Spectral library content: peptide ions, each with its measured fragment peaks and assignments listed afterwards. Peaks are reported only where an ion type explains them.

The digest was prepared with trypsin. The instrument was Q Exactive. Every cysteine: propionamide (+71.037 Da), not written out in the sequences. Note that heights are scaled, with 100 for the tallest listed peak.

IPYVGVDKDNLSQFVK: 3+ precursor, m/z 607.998
724.8930, 100 = y13^2
147.1130, 91 = y1
183.1496, 86 = a2
136.0760, 86 = imm. Y
675.3589, 81 = y12^2
129.1025, 80 = y1-18
211.1443, 74 = b2
120.0813, 66 = imm. F
806.4241, 51 = y14^2
130.0868, 43 = y1-17
950.4927, 38 = y8
246.1829, 32 = y2
597.3123, 31 = y10^2
835.4691, 28 = y7
854.9551, 28 = y15^2
360.1940, 27 = internal PYV
393.2496, 24 = y3
1193.6134, 24 = y10
570.3027, 20 = y15^3
Assignment confidence: high, 99%